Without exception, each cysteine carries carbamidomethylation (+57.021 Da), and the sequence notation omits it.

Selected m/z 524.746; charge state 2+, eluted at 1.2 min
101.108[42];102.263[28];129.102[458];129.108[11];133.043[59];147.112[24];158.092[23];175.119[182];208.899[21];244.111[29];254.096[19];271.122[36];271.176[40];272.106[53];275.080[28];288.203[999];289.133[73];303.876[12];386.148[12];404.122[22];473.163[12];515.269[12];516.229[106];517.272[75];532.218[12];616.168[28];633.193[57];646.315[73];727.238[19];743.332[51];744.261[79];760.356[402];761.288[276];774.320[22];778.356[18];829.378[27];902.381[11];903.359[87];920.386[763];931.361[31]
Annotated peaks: 101.11 a1, 133.04 immonium C(cam), 158.09 y1-NH3, 175.12 y1, 271.12 b2-H2O, 271.18 y2-NH3, 272.11 b2-NH3, 275.08 int CN, 288.20 y2, 289.13 b2, 386.15 b3-NH3, 404.12 int CNE, 473.16 int NEND, 516.23 prec-NH3(2+), 517.27 y4, 532.22 b4, 646.32 y5, 743.33 y6-NH3, 744.26 b6-NH3, 760.36 y6, 761.29 b6, 902.38 y7-H2O, 903.36 y7-NH3, 920.39 y7
Putative peptide: KCNENDIR
Probability: 0.99
Modified residues: only the fixed ones
Elemental formula: C40H69N15O16S
Monoisotopic mass: 1047.4767 Da
Cleavages seen: 6 of 7
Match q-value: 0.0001
Protein match: CUGBP Elav-like family member 2 (CELF2, O95319)
Protein positions: 142-149
Species: Homo sapiens
Precursor neutral mass: 1047.477 Da
Order not fixed by the main ion series: N5-D6

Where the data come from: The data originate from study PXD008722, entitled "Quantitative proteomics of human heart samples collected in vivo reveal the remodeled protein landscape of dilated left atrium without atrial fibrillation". The sample originates from Homo sapiens. The sample: material: right atrium biopsy; clinical group: mitral valve regurgitation; fraction: 2. Proteolysis: trypsin. How were the spectra acquired? On Q Exactive, using HCD.